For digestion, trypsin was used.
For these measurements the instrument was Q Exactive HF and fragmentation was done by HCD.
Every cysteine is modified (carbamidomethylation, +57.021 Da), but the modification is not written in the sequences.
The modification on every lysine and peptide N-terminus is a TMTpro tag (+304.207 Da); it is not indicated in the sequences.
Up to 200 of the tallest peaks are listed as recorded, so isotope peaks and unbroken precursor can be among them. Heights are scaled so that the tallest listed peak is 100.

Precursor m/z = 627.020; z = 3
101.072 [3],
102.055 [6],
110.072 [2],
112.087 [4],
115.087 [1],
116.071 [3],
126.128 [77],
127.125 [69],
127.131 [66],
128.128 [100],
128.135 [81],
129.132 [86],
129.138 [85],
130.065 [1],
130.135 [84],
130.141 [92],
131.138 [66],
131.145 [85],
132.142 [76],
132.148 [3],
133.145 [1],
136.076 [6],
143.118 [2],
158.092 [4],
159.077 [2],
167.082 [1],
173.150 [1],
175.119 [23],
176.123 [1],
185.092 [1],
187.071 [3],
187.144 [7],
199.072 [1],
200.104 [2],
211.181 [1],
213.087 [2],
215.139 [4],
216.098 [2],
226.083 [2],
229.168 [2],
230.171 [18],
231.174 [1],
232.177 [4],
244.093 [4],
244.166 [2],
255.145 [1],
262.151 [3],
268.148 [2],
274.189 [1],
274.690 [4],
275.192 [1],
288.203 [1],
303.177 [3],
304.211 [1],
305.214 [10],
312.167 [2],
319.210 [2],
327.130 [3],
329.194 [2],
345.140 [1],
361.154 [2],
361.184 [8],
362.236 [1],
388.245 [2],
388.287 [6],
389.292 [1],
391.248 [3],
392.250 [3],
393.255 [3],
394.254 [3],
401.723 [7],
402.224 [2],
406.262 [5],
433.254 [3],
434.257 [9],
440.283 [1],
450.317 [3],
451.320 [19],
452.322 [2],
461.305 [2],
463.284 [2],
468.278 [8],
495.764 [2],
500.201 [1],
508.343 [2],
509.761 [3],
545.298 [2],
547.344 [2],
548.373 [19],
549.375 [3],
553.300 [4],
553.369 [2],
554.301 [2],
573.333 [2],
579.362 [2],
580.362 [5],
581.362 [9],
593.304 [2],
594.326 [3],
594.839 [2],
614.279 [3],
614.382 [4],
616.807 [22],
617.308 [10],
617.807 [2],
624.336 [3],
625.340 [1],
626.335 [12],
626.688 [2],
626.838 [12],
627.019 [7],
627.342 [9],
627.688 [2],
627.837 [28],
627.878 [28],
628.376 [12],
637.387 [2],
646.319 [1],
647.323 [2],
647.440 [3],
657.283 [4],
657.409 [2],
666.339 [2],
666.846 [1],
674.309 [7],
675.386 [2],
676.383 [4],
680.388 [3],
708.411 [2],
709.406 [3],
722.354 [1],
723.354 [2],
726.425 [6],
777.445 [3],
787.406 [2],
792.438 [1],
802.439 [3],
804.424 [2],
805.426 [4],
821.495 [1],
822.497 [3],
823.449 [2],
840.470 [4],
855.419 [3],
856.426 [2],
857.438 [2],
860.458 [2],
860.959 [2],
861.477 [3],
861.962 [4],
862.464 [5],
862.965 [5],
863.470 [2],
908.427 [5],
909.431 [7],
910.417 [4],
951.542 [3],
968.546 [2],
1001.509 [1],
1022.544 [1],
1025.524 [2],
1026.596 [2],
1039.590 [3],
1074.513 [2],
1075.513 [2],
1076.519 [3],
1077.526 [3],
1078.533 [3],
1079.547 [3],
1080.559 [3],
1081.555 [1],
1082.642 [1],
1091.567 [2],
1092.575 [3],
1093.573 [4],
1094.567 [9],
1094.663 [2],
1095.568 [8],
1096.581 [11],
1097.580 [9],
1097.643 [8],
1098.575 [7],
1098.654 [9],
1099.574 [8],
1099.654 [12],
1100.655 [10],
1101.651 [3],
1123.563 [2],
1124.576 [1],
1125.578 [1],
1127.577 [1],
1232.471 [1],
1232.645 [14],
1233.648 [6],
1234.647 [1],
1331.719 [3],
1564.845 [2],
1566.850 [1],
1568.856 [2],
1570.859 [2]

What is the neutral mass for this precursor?
Taking the proton mass 1.00728 off the m/z and then multiplying by 3 gives 1878.038 Da.

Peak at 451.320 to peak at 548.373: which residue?
The gap comes to 97.053. The residue that fits is proline (P), residue mass 97.053.

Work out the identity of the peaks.
102.055: imm. E, 112.087: imm. R-17, 126.128: reporter ion, 127.125: reporter ion, 127.131: reporter ion, 128.128: reporter ion, 128.135: reporter ion, 129.132: reporter ion, 129.138: reporter ion, 130.135: reporter ion, 130.141: reporter ion, 131.138: reporter ion, 131.145: reporter ion, 132.142: reporter ion, 132.148: reporter ion, 133.145: reporter ion, 274.690: y2^2, 275.192: y2^2 isotope, 305.214: tag ion, 401.723: b4^2, 402.224: b4^2 isotope, 406.262: a1, 434.257: b1, 451.320: y1, 452.322: y1 isotope, 509.761: b6^2, 548.373: y2, 549.375: y2 isotope, 573.333: b2-17, 616.807: b8^2, 617.308: b8^2 isotope, 617.807: b8^2 2nd isotope, 627.019: prec^3, 647.440: y3, 666.339: b9^2, 666.846: b9^2 isotope, 802.439: b4, 1099.574: b7-18

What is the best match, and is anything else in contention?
{"ERPDSEVDVPK": 0.98}
Probable co-eluting peptide: TM(+15.99)ASSGIGEETYGPR (3+), giving 175.119: y1, 329.194: y3, 553.300: b2, 593.304: y5, 624.336: b3, 855.419: b6, 1025.524: b8